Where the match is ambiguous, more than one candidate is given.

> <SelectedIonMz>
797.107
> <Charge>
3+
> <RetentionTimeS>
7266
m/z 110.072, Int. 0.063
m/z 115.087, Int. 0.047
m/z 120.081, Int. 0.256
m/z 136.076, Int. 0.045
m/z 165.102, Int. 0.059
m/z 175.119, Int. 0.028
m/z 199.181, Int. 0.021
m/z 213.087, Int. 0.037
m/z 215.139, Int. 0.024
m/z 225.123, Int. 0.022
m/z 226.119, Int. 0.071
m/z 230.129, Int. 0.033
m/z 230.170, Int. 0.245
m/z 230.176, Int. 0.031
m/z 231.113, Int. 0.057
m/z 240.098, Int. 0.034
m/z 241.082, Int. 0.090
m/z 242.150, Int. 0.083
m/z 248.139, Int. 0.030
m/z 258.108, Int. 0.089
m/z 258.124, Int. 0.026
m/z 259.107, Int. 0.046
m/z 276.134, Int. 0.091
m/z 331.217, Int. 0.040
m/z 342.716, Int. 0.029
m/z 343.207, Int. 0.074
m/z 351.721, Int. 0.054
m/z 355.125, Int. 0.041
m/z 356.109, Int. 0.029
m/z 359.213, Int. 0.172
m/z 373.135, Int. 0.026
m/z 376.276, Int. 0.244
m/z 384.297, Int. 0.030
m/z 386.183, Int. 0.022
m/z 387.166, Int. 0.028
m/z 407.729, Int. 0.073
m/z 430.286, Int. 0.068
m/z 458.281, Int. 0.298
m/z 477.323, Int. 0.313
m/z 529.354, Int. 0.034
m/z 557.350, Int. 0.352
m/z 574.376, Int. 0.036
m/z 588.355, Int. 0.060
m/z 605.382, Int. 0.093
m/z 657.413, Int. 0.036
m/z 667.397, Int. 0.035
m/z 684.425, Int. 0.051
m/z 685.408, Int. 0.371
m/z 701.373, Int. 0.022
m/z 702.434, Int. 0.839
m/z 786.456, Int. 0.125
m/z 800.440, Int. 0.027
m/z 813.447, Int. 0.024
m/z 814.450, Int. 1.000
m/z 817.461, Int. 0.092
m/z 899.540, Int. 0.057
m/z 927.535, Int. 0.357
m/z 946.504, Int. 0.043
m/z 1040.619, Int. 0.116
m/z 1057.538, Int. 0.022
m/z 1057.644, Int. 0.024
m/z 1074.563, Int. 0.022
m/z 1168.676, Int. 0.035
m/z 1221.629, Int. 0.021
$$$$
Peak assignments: 376.276 y1 +K[TMT6plex] | 477.323 y2 +T | 605.382 y3 +Q | 702.434 y4 +P | 351.721 y4^2 | 817.461 y5 +D | 946.504 y6 +E | 1074.563 y7 +Q | 1221.629 y8 +F | 359.213 b1 +[TMT6plex]-E | 458.281 b2 +V | 557.350 b3 +V | 685.408 b4 +Q | 814.450 b5 +E | 927.535 b6 +I | 1040.619 b7 +L | 1168.676 b8 +Q | 588.355 y3-17 | 684.425 y4-18 | 342.716 y4-18^2 | 343.207 y4-17^2 | 800.440 y5-17 | 1057.538 y7-17 | 667.397 b4-18 | 331.217 a1 | 430.286 a2 | 529.354 a3 | 657.413 a4 | 786.456 a5 | 899.540 a6 | 213.087 internal-DP | 226.119 internal-PQ | 240.098 internal-QE-18 | 242.150 internal-LQ | 248.139 internal-QF-28 | 258.108 internal-QE | 276.134 internal-QF | 355.125 internal-QED-18 | 373.135 internal-QED | 120.081 imm(F) | 230.170 tag ion
Putative IDs:
- [TMT6plex]-EVVQEILQFQEDPQTK[TMT6plex] | 99%
Modifications: a TMT 6/10/11-plex tag on the N-terminus and a TMT 6/10/11-plex tag on K16 | Molecular formula: C101[13C]8H175N23[15N]2O34 | Backbone bonds with an ion: 15 of 15 | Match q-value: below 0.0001 | Residues whose order the peaks leave open: none

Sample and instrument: This one is from Homo sapiens. Enzyme used for proteolysis: trypsin. The mass spectrometer used was Q Exactive HF, with HCD as the fragmentation method.